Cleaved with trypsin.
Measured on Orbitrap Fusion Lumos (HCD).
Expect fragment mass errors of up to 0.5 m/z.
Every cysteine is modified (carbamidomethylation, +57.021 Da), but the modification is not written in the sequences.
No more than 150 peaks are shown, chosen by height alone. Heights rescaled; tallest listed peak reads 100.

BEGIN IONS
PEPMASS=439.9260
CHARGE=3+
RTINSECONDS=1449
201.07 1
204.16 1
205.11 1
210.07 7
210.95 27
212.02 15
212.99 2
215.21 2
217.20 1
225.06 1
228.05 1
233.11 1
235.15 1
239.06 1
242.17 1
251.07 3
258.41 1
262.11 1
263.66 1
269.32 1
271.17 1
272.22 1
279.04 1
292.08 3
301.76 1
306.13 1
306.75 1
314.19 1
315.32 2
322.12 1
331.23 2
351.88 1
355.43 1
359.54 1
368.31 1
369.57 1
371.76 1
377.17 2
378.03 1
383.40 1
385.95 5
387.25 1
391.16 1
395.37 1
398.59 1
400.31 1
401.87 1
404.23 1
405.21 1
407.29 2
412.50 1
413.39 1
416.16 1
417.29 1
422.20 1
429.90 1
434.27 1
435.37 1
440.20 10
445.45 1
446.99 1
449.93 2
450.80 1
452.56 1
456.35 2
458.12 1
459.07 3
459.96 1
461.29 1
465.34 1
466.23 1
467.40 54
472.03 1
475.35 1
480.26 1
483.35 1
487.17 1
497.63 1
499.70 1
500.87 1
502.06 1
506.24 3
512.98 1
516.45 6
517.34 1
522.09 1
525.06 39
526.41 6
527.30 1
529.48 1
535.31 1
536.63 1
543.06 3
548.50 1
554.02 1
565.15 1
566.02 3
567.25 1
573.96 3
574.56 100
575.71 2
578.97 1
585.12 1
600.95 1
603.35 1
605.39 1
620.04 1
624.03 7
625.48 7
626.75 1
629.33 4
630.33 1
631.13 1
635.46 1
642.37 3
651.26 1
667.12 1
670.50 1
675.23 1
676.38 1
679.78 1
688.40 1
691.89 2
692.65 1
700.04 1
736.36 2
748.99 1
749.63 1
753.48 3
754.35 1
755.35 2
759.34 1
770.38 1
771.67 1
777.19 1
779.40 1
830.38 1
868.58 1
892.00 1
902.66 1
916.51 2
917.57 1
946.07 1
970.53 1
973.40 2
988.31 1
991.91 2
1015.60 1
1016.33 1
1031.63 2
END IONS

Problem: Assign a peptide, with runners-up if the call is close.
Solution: AVVDYQVLVRR
Confidence in the match: firm, 99%

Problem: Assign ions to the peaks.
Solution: y9++ 574.56, y7++ 467.40, y8++ 525.06, y5-NH3 625.48, y10++ 624.03, y4-NH3 526.41, y6++ 385.95, y5 642.37, y6-NH3 753.48, y8-NH3 1031.63, y4-NH3 M+1 527.30, y6-NH3 M+1 754.35

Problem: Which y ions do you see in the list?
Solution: y5, y6, y7, y8, y9 and y10.

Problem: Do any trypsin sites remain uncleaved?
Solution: 1: after R10.